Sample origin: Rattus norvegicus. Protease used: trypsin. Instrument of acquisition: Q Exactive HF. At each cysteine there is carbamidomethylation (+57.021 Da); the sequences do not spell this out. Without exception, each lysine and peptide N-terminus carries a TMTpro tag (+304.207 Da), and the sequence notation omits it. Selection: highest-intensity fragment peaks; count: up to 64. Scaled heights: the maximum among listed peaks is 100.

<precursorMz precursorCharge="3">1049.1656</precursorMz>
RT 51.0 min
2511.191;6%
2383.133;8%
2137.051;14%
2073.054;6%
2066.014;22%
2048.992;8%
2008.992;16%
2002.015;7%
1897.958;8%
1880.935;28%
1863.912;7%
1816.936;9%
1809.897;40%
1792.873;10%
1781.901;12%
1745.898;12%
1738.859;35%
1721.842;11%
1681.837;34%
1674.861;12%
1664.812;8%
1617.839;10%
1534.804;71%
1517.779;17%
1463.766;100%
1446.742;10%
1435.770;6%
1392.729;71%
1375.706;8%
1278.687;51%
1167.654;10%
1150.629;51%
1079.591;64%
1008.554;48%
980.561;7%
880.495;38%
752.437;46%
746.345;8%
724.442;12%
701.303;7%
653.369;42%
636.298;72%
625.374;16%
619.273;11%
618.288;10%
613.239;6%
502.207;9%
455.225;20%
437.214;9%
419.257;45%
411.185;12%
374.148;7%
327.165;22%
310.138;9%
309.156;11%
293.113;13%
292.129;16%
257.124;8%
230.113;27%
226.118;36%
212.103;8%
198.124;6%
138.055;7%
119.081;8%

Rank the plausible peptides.
NPHVQQAAQNAAM(ox)GAAQGAMNQPQTQY
How sure: 99%

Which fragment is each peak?
310.138: y2 +QY
411.185: y3 +T
636.298: y5 +PQ
419.257: b1 +N
653.369: b3 +PH
752.437: b4 +V
880.495: b5 +Q
1008.554: b6 +Q
1079.591: b7 +A
1150.629: b8 +A
1278.687: b9 +Q
1392.729: b10 +N
1463.766: b11 +A
1534.804: b12 +A
1681.837: b13 +M(ox)
1738.859: b14 +G
1809.897: b15 +A
1880.935: b16 +A
2008.992: b17 +Q
2066.014: b18 +G
2137.051: b19 +A
292.129: y2-H2O
293.113: y2-NH3
618.288: y5-H2O
619.273: y5-NH3
746.345: y6-H2O
1375.706: b10-NH3
1446.742: b11-NH3
1517.779: b12-NH3
1617.839: b13-CH4SO
1664.812: b13-NH3
1674.861: b14-CH4SO
1721.842: b14-NH3
1745.898: b15-CH4SO
1792.873: b15-NH3
1816.936: b16-CH4SO
1863.912: b16-NH3
2002.015: b18-CH4SO
2048.992: b18-NH3
2073.054: b19-CH4SO
625.374: a3
724.442: a4
980.561: a6
1435.770: a11
1781.901: a15
198.124: internal-QP-CO
212.103: internal-QT-H2O
226.118: internal-QP
230.113: internal-QT
257.124: internal-QQ
309.156: internal-PQT-H2O
327.165: internal-PQT
374.148: internal-MNQ
455.225: internal-QPQT

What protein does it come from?
Secretory carrier-associated membrane protein 5 (Scamp5, Q9JKE3), residues 197 to 223.

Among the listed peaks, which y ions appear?
y2, y3 and y5.

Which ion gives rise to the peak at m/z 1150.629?
The ion observed at m/z 1150.629 is b8. It represents the first 8 residues (NPHVQQAA), charge 1+.